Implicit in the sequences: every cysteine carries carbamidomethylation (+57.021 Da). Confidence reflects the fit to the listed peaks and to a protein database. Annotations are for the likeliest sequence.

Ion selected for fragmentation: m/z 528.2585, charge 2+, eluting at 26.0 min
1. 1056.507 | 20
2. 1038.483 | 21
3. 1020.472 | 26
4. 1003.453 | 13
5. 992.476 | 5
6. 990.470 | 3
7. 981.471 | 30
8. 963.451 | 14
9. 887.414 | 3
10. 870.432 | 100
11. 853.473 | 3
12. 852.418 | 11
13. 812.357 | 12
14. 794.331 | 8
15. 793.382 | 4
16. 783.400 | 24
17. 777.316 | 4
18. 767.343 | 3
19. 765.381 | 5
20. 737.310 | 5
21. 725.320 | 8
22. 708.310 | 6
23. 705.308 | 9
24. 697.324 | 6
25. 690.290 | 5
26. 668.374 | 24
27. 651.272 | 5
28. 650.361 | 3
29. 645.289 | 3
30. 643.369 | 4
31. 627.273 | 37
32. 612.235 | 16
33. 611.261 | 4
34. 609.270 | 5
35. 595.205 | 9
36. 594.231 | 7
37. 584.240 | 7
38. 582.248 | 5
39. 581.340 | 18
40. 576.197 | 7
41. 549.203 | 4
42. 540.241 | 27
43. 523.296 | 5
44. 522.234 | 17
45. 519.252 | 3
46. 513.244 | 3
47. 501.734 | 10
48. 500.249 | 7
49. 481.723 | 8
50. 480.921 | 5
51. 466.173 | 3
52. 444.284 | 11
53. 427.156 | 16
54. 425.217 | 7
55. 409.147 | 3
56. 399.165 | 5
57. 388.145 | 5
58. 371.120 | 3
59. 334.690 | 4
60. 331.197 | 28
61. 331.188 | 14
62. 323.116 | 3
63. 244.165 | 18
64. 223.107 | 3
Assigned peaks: y2 at 244.165 | y3 at 331.197 | y6 2+ at 334.690 | b4-NH3 at 371.120 | b4 at 388.145 | internal SHLS at 425.217 | internal SDSH at 427.156 | y4 at 444.284 | prec-H2O 2+ at 519.252 | y5 at 581.340 | a6 at 584.240 | b6-H2O at 594.231 | b6-NH3 at 595.205 | b6 at 612.235 | y6-H2O at 650.361 | y6 at 668.374 | a7 at 697.324 | b7 at 725.320 | y7-H2O at 765.381 | y7 at 783.400 | b8 at 812.357 | y8-H2O at 852.418 | y8 at 870.432 | y9-NH3 at 981.471
Peptide call: GQSDSHLSPK
Assignment confidence: very high, 99%
Share of listed intensity explained: 52%
Bond coverage: 7 of 9
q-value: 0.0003
Protein's organism: Caulobacter vibrioides
Specificity: one end was not made by the enzyme

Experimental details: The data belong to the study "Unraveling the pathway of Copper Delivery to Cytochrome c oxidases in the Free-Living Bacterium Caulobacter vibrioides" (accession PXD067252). Taxon: Caulobacter vibrioides NA1000. Recorded for this sample: strain: NA1000; material: whole cells. Proteins were cut into peptides with trypsin. Instrument of acquisition: timsTOF Pro.